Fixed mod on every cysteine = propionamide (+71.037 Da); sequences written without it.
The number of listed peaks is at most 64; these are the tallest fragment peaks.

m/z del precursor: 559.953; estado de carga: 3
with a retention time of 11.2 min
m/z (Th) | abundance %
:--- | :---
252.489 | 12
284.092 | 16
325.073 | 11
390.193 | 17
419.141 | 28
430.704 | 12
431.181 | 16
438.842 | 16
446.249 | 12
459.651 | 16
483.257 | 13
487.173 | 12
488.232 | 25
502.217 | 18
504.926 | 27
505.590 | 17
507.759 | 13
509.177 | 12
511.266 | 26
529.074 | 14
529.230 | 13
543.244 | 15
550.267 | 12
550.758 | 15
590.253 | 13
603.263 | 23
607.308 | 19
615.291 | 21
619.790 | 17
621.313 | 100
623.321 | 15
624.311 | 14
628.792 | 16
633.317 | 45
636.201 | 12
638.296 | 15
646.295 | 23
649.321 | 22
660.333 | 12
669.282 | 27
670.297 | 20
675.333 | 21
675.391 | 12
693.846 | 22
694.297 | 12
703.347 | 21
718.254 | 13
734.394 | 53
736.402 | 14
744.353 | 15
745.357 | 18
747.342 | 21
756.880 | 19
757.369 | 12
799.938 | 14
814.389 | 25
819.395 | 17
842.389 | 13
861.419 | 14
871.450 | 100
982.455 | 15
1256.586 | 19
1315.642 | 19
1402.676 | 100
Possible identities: {"FKSESDIHLAEHHK": 0.99}
Mods: none
Calculated mass: 1676.8271 Da
Cleavages seen: 7 of 13
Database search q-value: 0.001
Protein: Neurobeachin (NBEA, Q8NFP9)
Location: 418-431
Protein's organism: Homo sapiens
Stretches of unproven order: F1-K2, E4-D6, E11-K14
Fragment assignments: 550.267: y4; 621.313: y5; 734.394: y6; 871.450: y7; 1315.642: y11; 1402.676: y12; 694.297: b6; 649.321: y11-H2O(2+); 756.880: y13-H2O(2+); 757.369: b13-H2O(2+); 419.141: internal SESD

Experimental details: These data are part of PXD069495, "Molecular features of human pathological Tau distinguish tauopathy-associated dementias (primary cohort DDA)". organism=Homo sapiens. Recorded for this sample: material: cerebral cortex; clinical group: chronic traumatic encephalopathy; extract: sarkosyl-insoluble fraction. Digestion: trypsin. Data acquired on timsTOF Pro.